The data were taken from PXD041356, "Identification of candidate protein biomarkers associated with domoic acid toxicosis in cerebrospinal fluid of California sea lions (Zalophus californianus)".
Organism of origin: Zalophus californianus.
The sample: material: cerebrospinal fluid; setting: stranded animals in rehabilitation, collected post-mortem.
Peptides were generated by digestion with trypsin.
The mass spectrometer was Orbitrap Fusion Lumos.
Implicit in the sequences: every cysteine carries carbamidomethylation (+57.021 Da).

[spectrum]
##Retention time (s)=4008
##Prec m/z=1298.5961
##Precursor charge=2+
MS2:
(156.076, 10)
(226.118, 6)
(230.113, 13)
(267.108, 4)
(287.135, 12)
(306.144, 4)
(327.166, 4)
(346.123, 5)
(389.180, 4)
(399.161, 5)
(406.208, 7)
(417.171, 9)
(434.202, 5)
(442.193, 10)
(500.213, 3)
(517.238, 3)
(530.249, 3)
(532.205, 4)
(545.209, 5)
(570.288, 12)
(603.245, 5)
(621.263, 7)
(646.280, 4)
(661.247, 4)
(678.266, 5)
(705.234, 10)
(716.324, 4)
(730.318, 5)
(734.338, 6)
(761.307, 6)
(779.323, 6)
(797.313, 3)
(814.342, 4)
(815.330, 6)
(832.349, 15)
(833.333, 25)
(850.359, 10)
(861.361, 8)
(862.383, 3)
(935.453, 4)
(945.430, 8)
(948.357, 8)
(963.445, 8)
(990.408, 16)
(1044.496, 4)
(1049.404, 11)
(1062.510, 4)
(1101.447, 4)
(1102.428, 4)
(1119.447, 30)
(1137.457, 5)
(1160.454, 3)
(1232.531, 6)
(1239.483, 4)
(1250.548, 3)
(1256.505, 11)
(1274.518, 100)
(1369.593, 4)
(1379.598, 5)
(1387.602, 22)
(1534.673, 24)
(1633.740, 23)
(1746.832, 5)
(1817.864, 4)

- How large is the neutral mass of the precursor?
  Applying (m/z − 1.00728) × 2 yields 2595.178 Da.

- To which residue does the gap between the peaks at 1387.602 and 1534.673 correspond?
  Gap: 147.071 | Match: phenylalanine (F) | Residue mass: 147.068

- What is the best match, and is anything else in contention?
  TQGFTEDAIVFLPQTDKCMEEH (prob. 0.99)

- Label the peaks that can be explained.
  {"156.076": "y1", "545.209": "y4", "705.234": "y5", "833.333": "y6", "948.357": "y7", "1049.404": "y8", "1274.518": "y10", "1387.602": "y11", "1534.673": "y12", "1633.740": "y13", "1746.832": "y14", "1817.864": "y15", "230.113": "b2", "287.135": "b3", "434.202": "b4", "779.323": "b7", "850.359": "b8", "963.445": "b9", "1062.510": "b10", "267.108": "y2-H2O", "1256.505": "y10-H2O", "1369.593": "y11-H2O", "517.238": "b5-H2O", "646.280": "b6-H2O", "761.307": "b7-H2O", "832.349": "b8-H2O", "945.430": "b9-H2O", "1044.496": "b10-H2O", "406.208": "a4", "935.453": "a9", "226.118": "internal-PQ", "306.144": "internal-GFT", "327.166": "internal-PQT", "346.123": "internal-TED", "442.193": "internal-PQTD", "570.288": "internal-PQTDK", "730.318": "internal-PQTDKC"}

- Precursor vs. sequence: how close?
  The expected m/z is 1298.5883, making the error +6.0 ppm.

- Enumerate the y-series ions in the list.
  y1, y4, y5, y6, y7, y8, y10, y11, y12, y13, y14 and y15.